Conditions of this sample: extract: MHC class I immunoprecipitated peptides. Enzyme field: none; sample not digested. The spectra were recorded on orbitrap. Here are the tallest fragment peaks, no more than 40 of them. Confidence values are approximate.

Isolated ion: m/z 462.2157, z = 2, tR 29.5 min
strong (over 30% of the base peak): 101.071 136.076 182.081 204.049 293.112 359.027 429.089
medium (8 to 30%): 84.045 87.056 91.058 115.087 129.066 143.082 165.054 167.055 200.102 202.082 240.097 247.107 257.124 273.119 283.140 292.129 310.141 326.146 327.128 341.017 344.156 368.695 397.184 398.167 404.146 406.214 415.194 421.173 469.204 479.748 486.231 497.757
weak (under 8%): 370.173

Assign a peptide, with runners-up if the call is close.
AANSAAQQY, almost certain

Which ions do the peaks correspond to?
182.081 -> y1, 136.076 -> immonium Y, 293.112 -> y2-NH3, 101.071 -> immonium Q, 84.045 -> immonium Q-NH3, 115.087 -> a2, 292.129 -> y2-H2O, 143.082 -> b2, 344.156 -> b4, 200.102 -> int. AQ, 240.097 -> b3-NH3, 469.204 -> b6-NH3, 415.194 -> b5, 397.184 -> b5-H2O, 257.124 -> b3, 486.231 -> b6, 202.082 -> int. NS, 87.056 -> immonium N, 398.167 -> b5-NH3, 421.173 -> y3-NH3, 327.128 -> b4-NH3, 273.119 -> int. ANS, 326.146 -> b4-H2O, 310.141 -> y2

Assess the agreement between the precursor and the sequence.
The mass error is +2.6 ppm, as the calculated m/z is 462.2145.

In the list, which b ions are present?
b2, b3, b4, b5 and b6.

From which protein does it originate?
Ras GTPase-activating-like protein IQGAP1 (IQGAP1, P46940), residues 377 to 385.